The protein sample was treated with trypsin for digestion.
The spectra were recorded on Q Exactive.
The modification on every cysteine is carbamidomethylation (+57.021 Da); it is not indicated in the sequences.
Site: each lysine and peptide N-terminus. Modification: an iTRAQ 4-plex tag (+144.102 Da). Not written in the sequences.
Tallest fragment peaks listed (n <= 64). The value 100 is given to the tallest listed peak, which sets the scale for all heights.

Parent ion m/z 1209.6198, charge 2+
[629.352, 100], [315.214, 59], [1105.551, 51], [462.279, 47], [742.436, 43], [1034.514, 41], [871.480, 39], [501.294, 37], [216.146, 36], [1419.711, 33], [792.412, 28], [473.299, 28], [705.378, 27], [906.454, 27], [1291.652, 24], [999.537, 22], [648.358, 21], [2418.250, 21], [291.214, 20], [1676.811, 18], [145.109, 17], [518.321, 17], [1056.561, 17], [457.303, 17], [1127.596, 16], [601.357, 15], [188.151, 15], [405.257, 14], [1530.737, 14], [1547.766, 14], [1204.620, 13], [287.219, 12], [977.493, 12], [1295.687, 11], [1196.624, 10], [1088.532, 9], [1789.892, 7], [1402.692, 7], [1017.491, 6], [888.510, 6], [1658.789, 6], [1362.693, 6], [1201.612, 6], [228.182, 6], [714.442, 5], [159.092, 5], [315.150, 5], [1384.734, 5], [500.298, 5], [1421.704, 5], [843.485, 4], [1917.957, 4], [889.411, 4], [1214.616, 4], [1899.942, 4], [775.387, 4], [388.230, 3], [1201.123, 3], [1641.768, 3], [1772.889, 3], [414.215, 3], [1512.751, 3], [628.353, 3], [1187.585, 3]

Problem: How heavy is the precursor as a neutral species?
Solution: The calculation (m/z − 1.00728) × 2 returns 2417.225 Da.

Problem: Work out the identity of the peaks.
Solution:
145.11  whole tag
159.09  imm(W)
188.15  a1
216.15  b1
287.22  a2
291.21  y1
315.21  b2
388.23  y2-NH3
405.26  y2
414.22  VWQ internal
462.28  y3
473.30  a3
501.29  b3
601.36  a4
629.35  b4
648.36  y4
705.38  y5
714.44  a5
742.44  b5
775.39  y6-NH3
792.41  y6
843.49  a6
871.48  b6
906.45  y7
977.49  y8
999.54  b7
1017.49  y9-NH3
1034.51  y9
1056.56  b8
1088.53  y10-NH3
1105.55  y10
1127.60  b9
1187.59  y11-NH3
1196.62  b10-H2O
1204.62  y11
1291.65  y12
1295.69  b11-H2O
1362.69  y13
1384.73  b12
1402.69  y14-NH3
1419.71  y14
1530.74  y15-NH3
1547.77  y15
1658.79  y16-H2O
1676.81  y16
1789.89  y17
1899.94  y18-H2O
1917.96  y18
2418.25  parent

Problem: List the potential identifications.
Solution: AVWQLEQGASVAGANSGWGNK - 0.99